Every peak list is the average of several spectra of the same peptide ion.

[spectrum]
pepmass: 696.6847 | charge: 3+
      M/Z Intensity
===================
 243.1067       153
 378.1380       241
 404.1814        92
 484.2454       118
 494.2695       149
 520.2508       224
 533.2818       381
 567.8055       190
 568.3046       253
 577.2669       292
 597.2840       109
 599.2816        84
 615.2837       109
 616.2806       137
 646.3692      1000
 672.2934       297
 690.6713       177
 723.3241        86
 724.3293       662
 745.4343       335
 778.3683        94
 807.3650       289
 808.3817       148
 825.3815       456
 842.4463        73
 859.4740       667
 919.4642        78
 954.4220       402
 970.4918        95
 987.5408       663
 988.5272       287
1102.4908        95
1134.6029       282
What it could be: {"AHDPVGFTEFQNVLDALSK": "99%"}
Modifications: none | Molecular formula: C94H142N24O30 | Stretches of unproven order: A1-V5, D15-K19
Interpreted peaks:
243.1067: internal QN
404.1814: b(8)-18^2
494.2695: y(9)^2
520.2508: b(5)
533.2818: y(5)
567.8055: y(10)^2
568.3046: y(10)^2 isotope
577.2669: b(6)
615.2837: b(11)^2
646.3692: y(6)
672.2934: b(12)^2
690.6713: precursor-18^3
724.3293: b(7)
745.4343: y(7)
778.3683: b(14)^2
807.3650: b(8)-18
808.3817: b(8)-18 isotope
825.3815: b(8)
842.4463: y(8)-17
859.4740: y(8)
954.4220: b(9)
970.4918: y(9)-17
987.5408: y(9)
1134.6029: y(10)

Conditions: This one is from Zea mays. The method of fragmentation was CID.